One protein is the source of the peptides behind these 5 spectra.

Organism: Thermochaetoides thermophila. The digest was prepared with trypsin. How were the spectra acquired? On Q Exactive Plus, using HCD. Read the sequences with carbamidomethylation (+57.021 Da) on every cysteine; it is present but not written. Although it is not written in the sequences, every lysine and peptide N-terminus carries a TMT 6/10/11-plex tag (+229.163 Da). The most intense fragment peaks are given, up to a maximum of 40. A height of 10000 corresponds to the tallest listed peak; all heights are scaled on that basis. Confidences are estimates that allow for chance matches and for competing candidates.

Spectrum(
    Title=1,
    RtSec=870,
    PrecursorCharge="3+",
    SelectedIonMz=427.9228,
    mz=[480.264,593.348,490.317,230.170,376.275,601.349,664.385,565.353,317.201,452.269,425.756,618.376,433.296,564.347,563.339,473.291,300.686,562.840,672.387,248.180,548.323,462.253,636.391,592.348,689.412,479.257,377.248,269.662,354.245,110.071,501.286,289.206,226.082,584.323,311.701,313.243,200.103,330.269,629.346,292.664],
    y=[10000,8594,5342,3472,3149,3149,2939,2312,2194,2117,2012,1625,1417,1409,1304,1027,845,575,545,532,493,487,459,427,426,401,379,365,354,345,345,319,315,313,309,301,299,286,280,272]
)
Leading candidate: SYLAQNK
Confidence in the match: very high
Other possibilities: none
Annotation: 376.28 is y1, 490.32 is y2, 618.38 is y3, 689.41 is y4, 317.20 is b1, 480.26 is b2, 593.35 is b3, 664.39 is b4, 473.29 is y2-17, 601.35 is y3-17, 672.39 is y4-17, 462.25 is b2-18, 289.21 is a1, 452.27 is a2, 565.35 is a3, 636.39 is a4, 200.10 is int AQ, 230.17 is cleaved tag

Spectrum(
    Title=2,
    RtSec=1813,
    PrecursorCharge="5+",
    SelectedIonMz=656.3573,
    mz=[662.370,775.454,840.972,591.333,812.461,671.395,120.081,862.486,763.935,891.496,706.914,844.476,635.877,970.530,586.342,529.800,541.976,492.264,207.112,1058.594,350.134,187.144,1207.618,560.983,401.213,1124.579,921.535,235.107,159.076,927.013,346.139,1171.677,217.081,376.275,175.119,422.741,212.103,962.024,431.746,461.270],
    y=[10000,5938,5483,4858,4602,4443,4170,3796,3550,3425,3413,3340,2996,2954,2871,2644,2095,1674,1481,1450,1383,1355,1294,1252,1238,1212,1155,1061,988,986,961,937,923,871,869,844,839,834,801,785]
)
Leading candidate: DFVALSFDTISATGPNAAVIHYKPER
Confidence in the match: very high
Other possibilities: none
Annotation: 175.12 is y1, 401.21 is y3, 921.54 is y5, 461.27 is y5^2, 1058.59 is y6, 529.80 is y6^2, 1171.68 is y7, 586.34 is y7^2, 635.88 is y8^2, 671.40 is y9^2, 706.91 is y10^2, 763.94 is y11^2, 812.46 is y12^2, 541.98 is y12^3, 840.97 is y13^2, 560.98 is y13^3, 891.50 is y14^2, 927.01 is y15^2, 970.53 is y16^2, 492.26 is b2, 591.33 is b3, 662.37 is b4, 775.45 is b5, 862.49 is b6, 1124.58 is b8, 962.02 is y16-17^2, 844.48 is b6-18, 1207.62 is b9-18, 159.08 is int SA, 207.11 is int SF-28, 212.10 is int PN, 217.08 is int DT, 235.11 is int SF, 350.13 is int SFD, 120.08 is Imm-F

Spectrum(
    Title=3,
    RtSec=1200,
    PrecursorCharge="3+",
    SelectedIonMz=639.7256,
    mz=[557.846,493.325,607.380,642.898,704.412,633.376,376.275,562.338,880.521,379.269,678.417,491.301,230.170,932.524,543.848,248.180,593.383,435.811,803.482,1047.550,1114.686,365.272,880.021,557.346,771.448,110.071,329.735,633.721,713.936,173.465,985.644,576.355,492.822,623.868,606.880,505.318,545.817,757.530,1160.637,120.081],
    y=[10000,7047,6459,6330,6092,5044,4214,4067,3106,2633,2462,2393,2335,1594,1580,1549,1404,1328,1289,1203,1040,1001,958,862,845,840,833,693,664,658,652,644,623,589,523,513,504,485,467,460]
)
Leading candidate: KAVIDEVAAADK
Confidence in the match: very high
Other possibilities: none
Annotation: 376.28 is y1, 491.30 is y2, 562.34 is y3, 633.38 is y4, 704.41 is y5, 803.48 is y6, 932.52 is y7, 1047.55 is y8, 1160.64 is y9, 329.74 is b2^2, 757.53 is b3, 379.27 is b3^2, 435.81 is b4^2, 985.64 is b5, 493.33 is b5^2, 1114.69 is b6, 557.85 is b6^2, 607.38 is b7^2, 642.90 is b8^2, 678.42 is b9^2, 713.94 is b10^2, 771.45 is b11^2, 633.72 is p-18^3, 230.17 is cleaved tag

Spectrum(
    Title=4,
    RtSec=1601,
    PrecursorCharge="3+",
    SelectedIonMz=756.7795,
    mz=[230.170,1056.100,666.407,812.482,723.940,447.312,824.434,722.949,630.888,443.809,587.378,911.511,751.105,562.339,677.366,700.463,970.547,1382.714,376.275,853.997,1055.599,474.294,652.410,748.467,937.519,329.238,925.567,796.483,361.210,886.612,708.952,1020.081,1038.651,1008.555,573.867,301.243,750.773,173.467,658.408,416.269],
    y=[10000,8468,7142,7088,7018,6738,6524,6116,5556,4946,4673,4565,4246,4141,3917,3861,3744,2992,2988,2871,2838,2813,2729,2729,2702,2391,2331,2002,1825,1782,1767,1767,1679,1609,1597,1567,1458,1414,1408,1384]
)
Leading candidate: VSIKPYNALFDDAK
Confidence in the match: very high
Other possibilities: none
Annotation: 376.28 is y1, 447.31 is y2, 562.34 is y3, 677.37 is y4, 824.43 is y5, 937.52 is y6, 1008.56 is y7, 1382.71 is y10, 970.55 is y13^2, 329.24 is b1, 416.27 is b2, 886.61 is b4, 443.81 is b4^2, 573.87 is b6^2, 630.89 is b7^2, 666.41 is b8^2, 722.95 is b9^2, 796.48 is b10^2, 854.00 is b11^2, 911.51 is b12^2, 301.24 is a1, 750.77 is p-18^3, 751.11 is p-17^3, 230.17 is cleaved tag
Likely interfering peptide: MILIGPPGAGK, charge 2, m/z 756.47; its peaks: 474.29 is b2, 587.38 is b3, 658.41 is y5, 700.46 is b4, 812.48 is y7, 925.57 is y8, 1038.65 is y9

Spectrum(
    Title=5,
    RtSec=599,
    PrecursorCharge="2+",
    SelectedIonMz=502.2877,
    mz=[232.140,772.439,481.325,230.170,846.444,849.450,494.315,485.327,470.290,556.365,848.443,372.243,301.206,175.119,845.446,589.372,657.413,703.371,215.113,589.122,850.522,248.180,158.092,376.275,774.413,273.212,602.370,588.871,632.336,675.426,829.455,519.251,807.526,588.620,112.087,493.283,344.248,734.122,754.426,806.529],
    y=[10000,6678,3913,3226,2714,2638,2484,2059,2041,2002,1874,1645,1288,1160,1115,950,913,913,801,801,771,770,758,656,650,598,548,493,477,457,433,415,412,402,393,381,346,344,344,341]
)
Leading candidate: AALATDGR
Confidence in the match: very high
Other possibilities: none
Annotation: 175.12 is y1, 232.14 is y2, 519.25 is y5, 632.34 is y6, 703.37 is y7, 301.21 is b1, 372.24 is b2, 485.33 is b3, 556.37 is b4, 657.41 is b5, 772.44 is b6, 829.46 is b7, 158.09 is y1-17, 215.11 is y2-17, 754.43 is b6-18, 273.21 is a1, 344.25 is a2, 493.28 is p-18^2, 112.09 is Imm-R-17, 230.17 is cleaved tag

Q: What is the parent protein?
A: Probable Xaa-Pro aminopeptidase P (CTHT_0022480, G0S4E0, Chaetomium thermophilum).

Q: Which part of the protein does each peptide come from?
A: AALATDGR (164-171), SYLAQNK (344-350), VSIKPYNALFDDAK (351-364), KAVIDEVAAADK (450-461), DFVALSFDTISATGPNAAVIHYKPER (471-496).

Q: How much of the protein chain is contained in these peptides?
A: 67 of its 714 residues (9%).